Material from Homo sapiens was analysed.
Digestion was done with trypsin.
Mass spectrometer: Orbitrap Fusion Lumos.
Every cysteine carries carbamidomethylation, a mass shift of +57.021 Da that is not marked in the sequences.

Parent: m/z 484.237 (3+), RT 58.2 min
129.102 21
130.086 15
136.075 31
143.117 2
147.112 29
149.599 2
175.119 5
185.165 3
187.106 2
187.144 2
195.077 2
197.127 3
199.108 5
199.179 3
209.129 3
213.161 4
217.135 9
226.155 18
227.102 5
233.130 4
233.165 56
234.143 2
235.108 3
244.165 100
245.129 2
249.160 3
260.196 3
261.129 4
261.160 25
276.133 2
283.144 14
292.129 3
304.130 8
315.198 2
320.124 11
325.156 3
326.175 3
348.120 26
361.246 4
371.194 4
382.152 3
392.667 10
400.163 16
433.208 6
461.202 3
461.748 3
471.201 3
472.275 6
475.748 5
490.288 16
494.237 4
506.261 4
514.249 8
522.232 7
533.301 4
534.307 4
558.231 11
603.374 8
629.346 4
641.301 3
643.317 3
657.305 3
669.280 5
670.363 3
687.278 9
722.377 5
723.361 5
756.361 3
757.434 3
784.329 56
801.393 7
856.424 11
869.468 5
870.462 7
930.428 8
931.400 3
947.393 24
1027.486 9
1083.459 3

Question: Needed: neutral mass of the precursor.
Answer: By the relation M = (m/z − 1.00728) × 3, M is 1449.689 Da.

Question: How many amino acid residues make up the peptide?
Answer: A total of 12 residues.

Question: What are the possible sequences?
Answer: LFYPESAHFDPK
Conf.: 99%

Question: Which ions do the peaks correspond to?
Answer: 129.102 [y1-18], 130.086 [y1-17], 136.075 [imm Y], 147.112 [y1], 226.155 [y2-18], 233.165 [a2], 244.165 [y2], 261.160 [b2], 400.163 [int(HFD)], 471.201 [int(AHFD)], 506.261 [y4], 514.249 [y9(2+)], 522.232 [int(PESAH)], 643.317 [y5], 801.393 [y7], 930.428 [y8], 1027.486 [y9]

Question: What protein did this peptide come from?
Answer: CMP-N-acetylneuraminate-beta-galactosamide-alpha-2,3-sialyltransferase 4 (ST3GAL4, Q11206), residues 167 to 178.

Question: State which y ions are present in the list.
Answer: y1, y2, y4, y5, y7, y8 and y9.

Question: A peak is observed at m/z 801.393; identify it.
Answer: The ion at m/z 801.393 is y7, corresponding to the last 7 residues (SAHFDPK), charge 1+.